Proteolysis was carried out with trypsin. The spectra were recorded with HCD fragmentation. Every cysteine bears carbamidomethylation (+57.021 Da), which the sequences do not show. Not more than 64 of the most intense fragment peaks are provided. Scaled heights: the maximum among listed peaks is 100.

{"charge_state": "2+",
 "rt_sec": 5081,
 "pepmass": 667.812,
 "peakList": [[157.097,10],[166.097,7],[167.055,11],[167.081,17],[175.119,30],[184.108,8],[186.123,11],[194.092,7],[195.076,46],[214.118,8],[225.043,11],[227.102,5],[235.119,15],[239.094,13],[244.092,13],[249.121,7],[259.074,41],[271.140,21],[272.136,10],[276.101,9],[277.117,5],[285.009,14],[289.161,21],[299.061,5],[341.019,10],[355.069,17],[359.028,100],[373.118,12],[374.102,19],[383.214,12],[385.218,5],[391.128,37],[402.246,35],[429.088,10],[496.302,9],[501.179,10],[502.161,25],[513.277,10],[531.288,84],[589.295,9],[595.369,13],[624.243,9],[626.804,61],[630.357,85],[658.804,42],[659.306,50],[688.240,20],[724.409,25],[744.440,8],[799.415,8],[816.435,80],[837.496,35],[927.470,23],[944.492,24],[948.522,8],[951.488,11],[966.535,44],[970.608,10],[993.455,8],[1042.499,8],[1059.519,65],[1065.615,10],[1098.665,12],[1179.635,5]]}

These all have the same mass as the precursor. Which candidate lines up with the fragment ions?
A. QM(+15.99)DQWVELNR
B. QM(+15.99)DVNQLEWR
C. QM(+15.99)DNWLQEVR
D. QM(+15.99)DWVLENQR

Best fit: A
Matching the b and y ions to the spectrum gives 10 for A, 5 for B, 6 for C and 5 for D.

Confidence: high, 99%
Peak identities: y1 = 175.119; int(DQ) = 244.092; b2-NH3 = 259.074; y2-NH3 = 272.136; b2 = 276.101; y2 = 289.161; b3-H2O = 373.118; b3-NH3 = 374.102; y3-NH3 = 385.218; b3 = 391.128; y3 = 402.246; b4-H2O = 501.179; b4-NH3 = 502.161; y4-H2O = 513.277; y4 = 531.288; y5 = 630.357; p-H2O 2+ = 658.804; p-H2O 2+ 13C = 659.306; b5-NH3 = 688.240; y6-NH3 = 799.415; y6 = 816.435; y7-NH3 = 927.470; y7 = 944.492; y8-NH3 = 1042.499; y8 = 1059.519
Likely also present: GVNVEIEVLAHR (2+, m/z 668.37): b2 = 157.097; b3 = 271.140; y3 = 383.214; y4 = 496.302; y5 = 595.369; y6 = 724.409; y7 = 837.496; y8 = 966.535